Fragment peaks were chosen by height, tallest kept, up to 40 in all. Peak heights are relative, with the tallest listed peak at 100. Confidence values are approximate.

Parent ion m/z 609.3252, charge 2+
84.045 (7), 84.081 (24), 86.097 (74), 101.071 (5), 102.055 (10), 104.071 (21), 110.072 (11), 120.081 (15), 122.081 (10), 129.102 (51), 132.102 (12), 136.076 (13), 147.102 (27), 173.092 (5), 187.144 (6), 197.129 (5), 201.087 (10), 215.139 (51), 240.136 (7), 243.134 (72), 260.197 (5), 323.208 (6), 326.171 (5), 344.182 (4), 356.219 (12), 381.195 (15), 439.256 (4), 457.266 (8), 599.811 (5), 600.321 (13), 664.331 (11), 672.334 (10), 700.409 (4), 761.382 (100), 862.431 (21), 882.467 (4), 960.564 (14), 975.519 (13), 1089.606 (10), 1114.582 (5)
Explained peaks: 664.33 (y6+), 761.38 (y7+), 381.20 (y7++), 862.43 (y8+), 975.52 (y9+), 243.13 (b2+), 356.22 (b3+), 457.27 (b4+), 201.09 (y2-H2O+), 439.26 (b4-H2O+), 215.14 (a2+), 600.32 (precursor-H2O++), 323.21 (internal PPK), 326.17 (internal ELT-H2O), 344.18 (internal ELT), 672.33 (internal PPKGYE), 84.05 (immonium E-H2O), 84.08 (immonium K-NH3), 86.10 (immonium L/I), 102.06 (immonium E), 136.08 (immonium Y)
Candidates, best first: {"IELTPPKGYEA": 0.90}
Modifications: none
Molecular formula: C56H88N12O18
Monoisotopic mass: 1216.6340 Da
Cleavages seen: 4 of 10
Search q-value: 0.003
Source protein: Lethal(3)malignant brain tumor-like protein 2 (L3MBTL2, Q969R5)
Observed mass: 1216.636 Da

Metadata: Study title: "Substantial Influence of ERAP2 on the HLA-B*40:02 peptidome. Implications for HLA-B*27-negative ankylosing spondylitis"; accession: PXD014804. The sample under study is from Homo sapiens. HLA class I peptides immunopurified from 1x10^9 cells with W6/32 antibody, eluted with 1% TFA, 5 kDa filtered; Reprosil C18-Aqua capillary column, 180 min 7-40% acetonitrile gradient, Q Exactive Plus data-dependent MS/MS. Prep note: protease digestion skipped. Fragmentation by HCD.